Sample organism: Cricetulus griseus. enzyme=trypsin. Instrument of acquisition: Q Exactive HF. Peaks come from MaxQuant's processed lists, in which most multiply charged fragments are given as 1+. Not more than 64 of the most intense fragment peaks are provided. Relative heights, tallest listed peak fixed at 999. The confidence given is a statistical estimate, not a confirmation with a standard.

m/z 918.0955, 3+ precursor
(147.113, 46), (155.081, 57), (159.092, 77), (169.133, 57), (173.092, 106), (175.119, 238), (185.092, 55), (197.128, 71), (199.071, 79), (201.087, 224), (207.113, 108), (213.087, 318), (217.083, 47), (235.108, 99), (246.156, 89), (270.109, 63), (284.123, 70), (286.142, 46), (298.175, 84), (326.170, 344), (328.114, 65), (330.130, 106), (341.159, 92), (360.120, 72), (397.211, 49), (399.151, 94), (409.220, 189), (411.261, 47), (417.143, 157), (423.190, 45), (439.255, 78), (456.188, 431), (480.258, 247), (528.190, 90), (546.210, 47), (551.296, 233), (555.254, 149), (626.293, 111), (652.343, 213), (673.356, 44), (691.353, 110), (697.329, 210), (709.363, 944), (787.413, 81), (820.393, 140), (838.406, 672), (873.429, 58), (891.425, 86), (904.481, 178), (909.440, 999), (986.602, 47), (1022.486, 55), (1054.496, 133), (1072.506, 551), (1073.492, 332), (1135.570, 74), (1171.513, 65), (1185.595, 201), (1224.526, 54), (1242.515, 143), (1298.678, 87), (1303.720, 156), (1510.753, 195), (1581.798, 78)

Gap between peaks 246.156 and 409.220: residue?
The spacing comes out at 163.064. That corresponds to tyrosine (Y), residue mass 163.063.

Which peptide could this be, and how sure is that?
AEESEPGWDVAAPDLLYAEGTAAYAR (very strong, 99%)

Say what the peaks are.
[(155.081, "int. PG"), (159.092, "immonium W"), (173.092, "a2"), (175.119, "y1"), (185.092, "int. PD-28"), (199.071, "int. ES-18"), (201.087, "b2"), (207.113, "int. YA-28"), (213.087, "int. PD"), (217.083, "int. ES"), (235.108, "int. YA"), (246.156, "y2"), (284.123, "int. EPG"), (286.142, "int. DVA"), (326.170, "int. PDL"), (330.130, "b3"), (341.159, "int. PGW"), (397.211, "int. APDL"), (399.151, "b4-18"), (409.220, "y3"), (439.255, "int. PDLL"), (456.188, "int. PGWD"), (480.258, "y4"), (528.190, "b5-18"), (546.210, "b5"), (551.296, "y5"), (555.254, "int. PGWDV"), (626.293, "int. PGWDVA"), (652.343, "y6"), (673.356, "int. PDLLYA"), (691.353, "y7-18"), (709.363, "y7"), (820.393, "y8-18"), (838.406, "y8"), (891.425, "y9-18"), (909.440, "y9"), (1054.496, "y10-18"), (1072.506, "y10"), (1185.595, "y11"), (1224.526, "b12-18"), (1298.678, "y12"), (1510.753, "y14"), (1581.798, "y15")]

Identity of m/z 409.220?
m/z 409.220 is labelled y3, which refers to the last 3 residues (YAR), charge 1+.

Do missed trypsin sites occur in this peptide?
Count: 0.